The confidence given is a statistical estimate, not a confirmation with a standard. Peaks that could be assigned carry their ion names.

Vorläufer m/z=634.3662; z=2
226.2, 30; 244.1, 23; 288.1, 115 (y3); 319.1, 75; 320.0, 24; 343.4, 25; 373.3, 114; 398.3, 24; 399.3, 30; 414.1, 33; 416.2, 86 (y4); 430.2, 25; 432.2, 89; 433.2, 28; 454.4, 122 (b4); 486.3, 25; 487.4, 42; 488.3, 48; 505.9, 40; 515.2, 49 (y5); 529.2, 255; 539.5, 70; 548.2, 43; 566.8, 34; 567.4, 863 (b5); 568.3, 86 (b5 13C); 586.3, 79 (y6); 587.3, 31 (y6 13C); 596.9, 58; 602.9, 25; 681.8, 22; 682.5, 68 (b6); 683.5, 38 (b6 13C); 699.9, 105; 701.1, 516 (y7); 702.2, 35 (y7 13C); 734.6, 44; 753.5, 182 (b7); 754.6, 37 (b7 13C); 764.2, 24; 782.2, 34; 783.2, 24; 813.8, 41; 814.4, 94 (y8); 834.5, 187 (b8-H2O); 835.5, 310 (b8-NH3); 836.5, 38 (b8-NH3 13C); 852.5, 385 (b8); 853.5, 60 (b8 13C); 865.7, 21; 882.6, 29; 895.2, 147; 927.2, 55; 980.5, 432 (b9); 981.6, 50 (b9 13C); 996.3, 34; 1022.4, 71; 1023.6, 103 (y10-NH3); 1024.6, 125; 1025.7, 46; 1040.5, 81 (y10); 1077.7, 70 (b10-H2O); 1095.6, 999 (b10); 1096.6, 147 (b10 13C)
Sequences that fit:
1. KVLLIDAVQDPG (prob. 99%)
Mods: none | Monoisotopic mass: 1266.7184 Da | Mass error: -0.4 ppm | Intensity explained: 73% | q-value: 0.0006 | Taxon: Bacillus subtilis | Precursor neutral mass: 1266.718 Da | Termini: one end was not made by the enzyme | Order not fixed by the main ion series: K1-V2, P11-G12

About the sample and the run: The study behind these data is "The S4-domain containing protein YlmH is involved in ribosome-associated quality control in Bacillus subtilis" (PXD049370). Origin (species): Bacillus subtilis subsp. subtilis str. 168. Recorded for this sample: strain: 168; material: cells; medium: LB; extract: anti-FLAG affinity pull-down, in-gel tryptic digest. Peptides were produced with trypsin as the protease. Acquired on Q Exactive Plus. Fragment tolerance: 0.5 m/z.